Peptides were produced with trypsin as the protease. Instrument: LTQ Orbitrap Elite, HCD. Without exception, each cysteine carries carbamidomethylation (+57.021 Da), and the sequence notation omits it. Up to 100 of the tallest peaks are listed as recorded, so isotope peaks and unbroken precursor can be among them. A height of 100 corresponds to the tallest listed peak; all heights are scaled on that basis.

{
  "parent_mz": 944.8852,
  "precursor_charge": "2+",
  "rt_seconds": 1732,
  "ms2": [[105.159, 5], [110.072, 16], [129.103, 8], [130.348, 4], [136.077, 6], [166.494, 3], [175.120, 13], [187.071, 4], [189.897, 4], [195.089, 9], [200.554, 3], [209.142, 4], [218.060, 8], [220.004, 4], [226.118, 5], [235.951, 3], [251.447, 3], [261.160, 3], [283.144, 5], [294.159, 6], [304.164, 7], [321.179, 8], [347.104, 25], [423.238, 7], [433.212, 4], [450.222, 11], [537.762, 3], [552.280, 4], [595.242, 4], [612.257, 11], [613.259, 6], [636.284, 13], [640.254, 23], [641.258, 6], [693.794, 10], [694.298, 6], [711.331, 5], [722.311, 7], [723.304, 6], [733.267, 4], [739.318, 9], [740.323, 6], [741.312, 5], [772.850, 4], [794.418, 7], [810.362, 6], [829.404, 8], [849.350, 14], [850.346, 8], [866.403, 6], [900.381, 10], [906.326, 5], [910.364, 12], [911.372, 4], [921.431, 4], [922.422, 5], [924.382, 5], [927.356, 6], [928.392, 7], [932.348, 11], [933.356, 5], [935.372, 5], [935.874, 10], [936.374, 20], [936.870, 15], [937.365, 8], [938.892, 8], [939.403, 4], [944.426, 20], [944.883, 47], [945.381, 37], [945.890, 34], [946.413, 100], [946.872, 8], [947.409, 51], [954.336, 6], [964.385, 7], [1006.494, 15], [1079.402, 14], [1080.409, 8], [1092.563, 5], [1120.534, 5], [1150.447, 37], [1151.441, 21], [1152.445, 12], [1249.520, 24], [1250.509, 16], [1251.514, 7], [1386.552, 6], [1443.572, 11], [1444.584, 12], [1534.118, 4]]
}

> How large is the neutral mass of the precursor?
It comes to 1887.756 Da, via (m/z − 1.00728) × 2.

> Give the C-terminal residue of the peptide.
Arginine [R].

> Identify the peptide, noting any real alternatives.
CGEVGHVADDCQQEER - 99%

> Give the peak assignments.
precursor^2 at 944.883, y9 at 1150.447, precursor^2 iso1 at 945.381, precursor^2 iso2 at 945.890, b3 at 347.104, y10 at 1249.520, b6 at 640.254, y9 iso1 at 1151.441, precursor-NH3^2 at 936.374, immonium H at 110.072, precursor-NH3^2 iso1 at 936.870, y6 at 849.350, y8 at 1079.402, y1 at 175.120, y9 iso2 at 1152.445, a6 at 612.257, precursor-H2O^2 at 935.874, y11^2 at 693.794, b7 at 739.318, GH internal at 195.089, y6 iso1 at 850.346, b2 at 218.060, precursor-NH3^2 iso2 at 937.365, y8 iso1 at 1080.409, y7 at 964.385, y12^2 at 722.311, y2 at 304.164, VGH internal at 294.159, y11^2 iso1 at 694.298, a6 iso1 at 613.259, b8 at 810.362, b6 iso1 at 641.258, b7 iso1 at 740.323, a7 at 711.331, y3 at 433.212, GE internal at 187.071

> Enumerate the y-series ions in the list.
y1, y2, y3, y6, y7, y8, y9, y10, y11 and y12.

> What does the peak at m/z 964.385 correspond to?
For m/z 964.385, the assignment is y7: the last 7 residues (DCQQEER), charge 1+.

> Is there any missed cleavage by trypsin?
Count: 0.

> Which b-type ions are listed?
b2, b3, b6, b7 and b8.